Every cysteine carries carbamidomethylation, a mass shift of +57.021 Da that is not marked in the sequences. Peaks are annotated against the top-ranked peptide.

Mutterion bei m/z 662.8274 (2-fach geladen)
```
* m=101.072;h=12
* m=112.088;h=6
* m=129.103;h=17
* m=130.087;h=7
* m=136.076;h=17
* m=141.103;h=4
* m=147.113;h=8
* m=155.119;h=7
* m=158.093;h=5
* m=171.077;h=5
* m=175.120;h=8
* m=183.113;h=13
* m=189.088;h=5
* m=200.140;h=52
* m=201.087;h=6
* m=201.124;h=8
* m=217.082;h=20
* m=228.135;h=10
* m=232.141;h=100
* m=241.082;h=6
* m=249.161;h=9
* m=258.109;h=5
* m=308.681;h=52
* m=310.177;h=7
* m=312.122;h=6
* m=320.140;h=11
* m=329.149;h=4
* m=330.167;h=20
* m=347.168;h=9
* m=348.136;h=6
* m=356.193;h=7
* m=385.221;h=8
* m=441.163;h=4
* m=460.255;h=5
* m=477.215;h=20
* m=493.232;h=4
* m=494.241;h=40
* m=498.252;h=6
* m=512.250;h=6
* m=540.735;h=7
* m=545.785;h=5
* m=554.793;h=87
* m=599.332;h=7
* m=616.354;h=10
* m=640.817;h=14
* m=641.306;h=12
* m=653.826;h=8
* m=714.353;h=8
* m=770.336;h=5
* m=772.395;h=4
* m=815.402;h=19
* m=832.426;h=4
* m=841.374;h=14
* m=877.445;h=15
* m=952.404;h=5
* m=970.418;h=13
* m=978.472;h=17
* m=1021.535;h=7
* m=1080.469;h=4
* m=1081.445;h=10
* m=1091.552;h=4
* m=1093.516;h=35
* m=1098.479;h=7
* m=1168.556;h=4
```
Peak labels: 175.12 = y1 +R | 232.14 = y2 +G | 347.17 = y3 +D | 616.35 = y5 +LR | 308.68 = y5^2 | 832.43 = y7 +TD | 498.25 = y8^2 +Y | 554.79 = y9^2 +L | 217.08 = b2 +TD | 330.17 = b3 +L | 493.23 = b4 +Y | 1093.52 = b9 | 158.09 = y1-17 | 599.33 = y5-17 | 714.35 = y6-17 | 815.40 = y7-17 | 1091.55 = y9-17 | 545.79 = y9-18^2 | 189.09 = a2 | 653.83 = precursor-18^2 | 385.22 = DLR internal | 112.09 = imm R-17 | 136.08 = imm Y
Peptide matches:
#1 TDLYTDLRDGR (confidence 0.99)
Mods: none
Elemental formula: C55H89N17O21
Calculated mass: 1323.6419 Da
Error: -1.2 ppm
Matched intensity: 51%
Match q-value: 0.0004
Protein match: Spectrin beta chain, non-erythrocytic 1 (SPTBN1, Q01082)
Residues: 76-86
Neutral mass: 1323.640 Da
Specificity: one end was not made by the enzyme

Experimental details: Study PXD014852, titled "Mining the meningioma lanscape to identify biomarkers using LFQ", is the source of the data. The sample under study is from Homo sapiens. Experimental condition: material: brain tumor tissue; clinical group: meningioma. The proteins were cleaved with trypsin. The spectra come from Q Exactive, and fragmentation was by HCD.